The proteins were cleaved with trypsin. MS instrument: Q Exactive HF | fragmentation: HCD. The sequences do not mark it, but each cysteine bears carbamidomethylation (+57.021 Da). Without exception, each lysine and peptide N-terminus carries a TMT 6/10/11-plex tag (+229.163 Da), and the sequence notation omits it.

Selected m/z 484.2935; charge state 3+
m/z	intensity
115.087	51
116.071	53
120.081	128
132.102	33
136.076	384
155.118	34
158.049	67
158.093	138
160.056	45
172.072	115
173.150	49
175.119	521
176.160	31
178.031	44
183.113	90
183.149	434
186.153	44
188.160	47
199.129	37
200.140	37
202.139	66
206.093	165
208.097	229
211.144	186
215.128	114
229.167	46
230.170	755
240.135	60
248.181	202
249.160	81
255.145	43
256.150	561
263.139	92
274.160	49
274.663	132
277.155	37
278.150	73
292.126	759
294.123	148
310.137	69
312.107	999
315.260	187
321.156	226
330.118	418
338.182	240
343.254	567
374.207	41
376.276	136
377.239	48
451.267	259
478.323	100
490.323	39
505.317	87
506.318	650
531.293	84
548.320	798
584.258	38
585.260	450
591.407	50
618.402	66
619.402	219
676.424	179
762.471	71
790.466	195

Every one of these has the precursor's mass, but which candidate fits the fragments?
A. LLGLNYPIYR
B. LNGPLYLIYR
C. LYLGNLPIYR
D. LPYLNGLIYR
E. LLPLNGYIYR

Candidate C.

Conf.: almost certain, 99%
Peaks accounted for: 136.08 is Y immonium, 158.09 is y1-NH3, 175.12 is y1, 230.17 is whole tag, 274.66 is y4^2, 315.26 is a1, 321.16 is y2-NH3, 338.18 is y2, 343.25 is b1, 374.21 is internal-PIY, 451.27 is y3, 478.32 is a2, 506.32 is b2, 531.29 is y4-NH3, 548.32 is y4, 591.41 is a3, 619.40 is b3, 676.42 is b4, 762.47 is a5, 790.47 is b5